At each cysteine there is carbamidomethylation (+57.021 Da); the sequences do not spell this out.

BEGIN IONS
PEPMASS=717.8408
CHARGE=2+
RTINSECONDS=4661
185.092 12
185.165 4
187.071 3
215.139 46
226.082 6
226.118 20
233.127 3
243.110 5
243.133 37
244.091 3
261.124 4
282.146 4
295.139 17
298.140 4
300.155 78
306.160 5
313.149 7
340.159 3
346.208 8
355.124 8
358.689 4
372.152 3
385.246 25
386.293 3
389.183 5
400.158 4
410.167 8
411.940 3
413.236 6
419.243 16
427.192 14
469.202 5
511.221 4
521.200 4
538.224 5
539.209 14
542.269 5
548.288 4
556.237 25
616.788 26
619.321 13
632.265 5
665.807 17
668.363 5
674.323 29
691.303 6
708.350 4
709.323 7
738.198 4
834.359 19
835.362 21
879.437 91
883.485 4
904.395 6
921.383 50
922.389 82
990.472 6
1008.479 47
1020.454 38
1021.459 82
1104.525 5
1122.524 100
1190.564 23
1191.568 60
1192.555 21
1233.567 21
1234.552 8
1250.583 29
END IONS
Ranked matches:
#1 SPQNQ[Deamidated]YPAELMR 99%
Mods: deamidation on Q5
Taxon: Homo sapiens
Precursor neutral mass: 1433.667 Da
Order not shown by the fragments: M11-R12
Peak labels: [(185.09, "b2+"), (215.14, "int(EL-CO)"), (226.12, "int(PQ)"), (233.13, "int(YP-CO)"), (243.11, "int(QN)"), (243.13, "int(EL)"), (244.09, "int(NQ[Deamidated])"), (261.12, "int(YP)"), (295.14, "b3-H2O+"), (298.14, "int(PAE)"), (306.16, "y2+"), (313.15, "b3+"), (340.16, "int(PQN)"), (358.69, "y6++"), (372.15, "int(QNQ[Deamidated])"), (410.17, "b4-NH3+"), (419.24, "y3+"), (427.19, "b4+"), (469.20, "int(PQNQ[Deamidated])"), (538.22, "b5-H2O+"), (539.21, "b5-NH3+"), (548.29, "y4+"), (556.24, "b5+"), (616.79, "y10-H2O++"), (619.32, "y5+"), (632.27, "int(PQNQ[Deamidated]Y)"), (665.81, "y11-NH3++"), (674.32, "y11++"), (709.32, "p-NH3++"), (879.44, "y7+"), (990.47, "y8-H2O+"), (1008.48, "y8+"), (1104.53, "y9-H2O+"), (1122.52, "y9+"), (1233.57, "y10-NH3+"), (1250.58, "y10+")]

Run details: Sample: Homo sapiens. Sample conditions: run type: fraction series; material: cell lysate tryptic digest; method: 2D SCX-RP UHPLC-MS/MS, long gradients; fraction: SCX 20 mM salt step. The proteins were cleaved with trypsin. Fragment ions were generated by HCD.